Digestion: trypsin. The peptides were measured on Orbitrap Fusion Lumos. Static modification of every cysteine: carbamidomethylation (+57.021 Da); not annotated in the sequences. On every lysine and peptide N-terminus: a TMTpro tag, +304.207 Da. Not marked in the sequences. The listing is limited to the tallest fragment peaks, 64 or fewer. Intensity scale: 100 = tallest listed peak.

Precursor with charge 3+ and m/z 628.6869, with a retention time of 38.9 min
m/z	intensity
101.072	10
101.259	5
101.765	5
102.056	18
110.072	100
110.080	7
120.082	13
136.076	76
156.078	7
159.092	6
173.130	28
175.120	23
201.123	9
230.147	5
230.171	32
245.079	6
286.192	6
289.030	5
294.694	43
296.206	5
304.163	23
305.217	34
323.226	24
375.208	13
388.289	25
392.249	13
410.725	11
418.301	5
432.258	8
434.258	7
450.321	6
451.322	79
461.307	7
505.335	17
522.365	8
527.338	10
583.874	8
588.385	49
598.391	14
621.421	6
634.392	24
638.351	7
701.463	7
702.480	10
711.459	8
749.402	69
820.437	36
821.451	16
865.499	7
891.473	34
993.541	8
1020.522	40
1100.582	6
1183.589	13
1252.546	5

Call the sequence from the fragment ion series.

A neutral mass of 1883.039 Da follows from the precursor at m/z 628.6869 with charge 3+.

For the y series, read from the C-terminus and start from water plus a proton (19.018):
y1 451.322: +432.304 = K(+304.21)
y2 588.385: +137.063 = H
y3 701.463: +113.078 = L/I
Remaining mass between the last y ion and MH+: 1182.58 = unidentified residues

b series, N-terminal end first, starting from the mass of a proton (1.007):
b1 392.249: +391.242 = S with the terminal +304.21
b2 505.335: +113.086 = L/I
b4 749.402: +244.067 = perhaps D + E (order unknown)
b5 820.437: +71.035 = A
b6 891.473: +71.036 = A
b7 1020.522: +129.049 = E
b8 1183.589: +163.067 = Y
MH+ less water exceeds the last b ion by 682.45, corresponding to unidentified residues

So far the sequence reads SL[244.067 Da]AAEYLHK, with masses in place of the unread parts. Leu and Ile weigh the same, so both are written L.

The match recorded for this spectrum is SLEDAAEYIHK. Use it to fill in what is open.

The gap of 244.067 is ED, calculated 244.070.
The whole peptide comes to 1883.029 Da, against 1883.039 measured.

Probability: 99%
Ions assigned:
110.072,imm H
451.322,y1
136.076,imm Y
749.402,b4
588.385,y2
294.694,y2++
1020.522,b7
820.437,b5
305.217,intact tag
891.473,b6
102.056,imm E
505.335,b2
1183.589,b8
392.249,b1
701.463,y3
245.079,internal-ED